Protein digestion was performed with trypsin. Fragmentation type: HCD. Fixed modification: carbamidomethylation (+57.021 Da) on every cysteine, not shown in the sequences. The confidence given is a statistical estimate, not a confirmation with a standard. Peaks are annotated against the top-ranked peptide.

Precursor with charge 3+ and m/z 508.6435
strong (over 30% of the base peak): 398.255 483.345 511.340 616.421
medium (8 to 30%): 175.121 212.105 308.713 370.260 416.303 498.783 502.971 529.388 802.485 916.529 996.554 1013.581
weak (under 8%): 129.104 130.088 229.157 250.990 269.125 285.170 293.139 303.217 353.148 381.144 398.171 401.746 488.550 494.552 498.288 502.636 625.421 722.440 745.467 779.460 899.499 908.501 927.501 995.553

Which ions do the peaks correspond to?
[(175.121, "y1 +R"), (303.217, "y2 +K"), (416.303, "y3 +L"), (529.388, "y4 +L"), (616.421, "y5 +S"), (308.713, "y5^2"), (745.467, "y6 +E"), (802.485, "y7 +G"), (401.746, "y7^2"), (916.529, "y8 +N"), (1013.581, "y9 +P"), (285.170, "b3 +RGA"), (398.255, "b4 +L"), (511.340, "b5 +I"), (722.440, "b7 +PN"), (779.460, "b8 +G"), (908.501, "b9 +E"), (899.499, "y8-NH3"), (996.554, "y9-NH3"), (498.288, "y9-H2O^2"), (498.783, "y9-NH3^2"), (370.260, "a4"), (483.345, "a5"), (502.636, "parent-H2O^3"), (502.971, "parent-NH3^3"), (212.105, "internal-PN"), (269.125, "internal-PNG"), (398.171, "internal-PNGE")]

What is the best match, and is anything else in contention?
RGALIPNGESLLKR (prob. 0.99)

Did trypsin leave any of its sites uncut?
2, located after R1 and K13.

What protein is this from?
Postacrosomal sheath WW domain-binding protein (WBP2NL, Q6ICG8), residues 12 to 25.